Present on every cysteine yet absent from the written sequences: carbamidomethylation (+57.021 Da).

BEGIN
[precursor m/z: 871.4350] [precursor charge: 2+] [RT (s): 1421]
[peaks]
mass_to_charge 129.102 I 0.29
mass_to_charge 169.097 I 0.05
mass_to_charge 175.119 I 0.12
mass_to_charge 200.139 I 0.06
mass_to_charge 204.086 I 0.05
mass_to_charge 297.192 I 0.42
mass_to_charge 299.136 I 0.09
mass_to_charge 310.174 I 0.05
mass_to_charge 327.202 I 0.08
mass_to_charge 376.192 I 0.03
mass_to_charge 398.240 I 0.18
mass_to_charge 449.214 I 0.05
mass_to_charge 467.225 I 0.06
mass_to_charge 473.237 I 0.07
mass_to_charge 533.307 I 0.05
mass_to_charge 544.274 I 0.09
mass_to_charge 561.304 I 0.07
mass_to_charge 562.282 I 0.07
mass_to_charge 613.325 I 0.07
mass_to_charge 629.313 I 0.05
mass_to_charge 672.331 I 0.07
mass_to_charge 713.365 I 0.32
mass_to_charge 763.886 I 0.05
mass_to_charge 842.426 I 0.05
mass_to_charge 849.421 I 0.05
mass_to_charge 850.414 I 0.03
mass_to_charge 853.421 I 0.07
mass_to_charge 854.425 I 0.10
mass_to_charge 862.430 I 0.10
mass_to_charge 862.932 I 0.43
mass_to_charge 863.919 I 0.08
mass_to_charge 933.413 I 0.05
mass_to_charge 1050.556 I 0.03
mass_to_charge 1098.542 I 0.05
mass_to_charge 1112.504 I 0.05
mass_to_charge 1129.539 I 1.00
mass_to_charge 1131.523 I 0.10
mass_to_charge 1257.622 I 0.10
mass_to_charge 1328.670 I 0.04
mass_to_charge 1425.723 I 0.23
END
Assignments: y1 (175.119); y3 (376.192); y4 (562.282); y7 (933.413); y9 (1129.539); y10 (1257.622); y10 2+ (629.313); y11 (1328.670); y12 (1425.723); y12 2+ (713.365); y13 2+ (763.886); b7 (613.325); y9-NH3 (1112.504); b4-H2O (299.136); b6-H2O (467.225); parent-H2O 2+ (862.430); parent-NH3 2+ (862.932); int. PA (169.097); int. AK (200.139); int. PAK (297.192); int. TPAK (398.240)
Rank 1: AGSTPAKPVNQEWSNR
Assignment confidence: near certain, 99%
Mods: none; Elemental formula: C74H116N24O25; Monoisotopic mass: 1740.8543 Da; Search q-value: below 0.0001; Order taken from the database: A1-S3, P8-V9, N10-E12, S14-N15

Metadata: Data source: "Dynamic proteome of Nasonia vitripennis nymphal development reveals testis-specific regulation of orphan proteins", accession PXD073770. The biological material was derived from Nasonia vitripennis. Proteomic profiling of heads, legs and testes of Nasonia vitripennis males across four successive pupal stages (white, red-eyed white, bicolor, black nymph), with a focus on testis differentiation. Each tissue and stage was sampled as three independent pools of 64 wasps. The sample was digested using trypsin. The mass spectrometer used for acquisition was Q Exactive HF.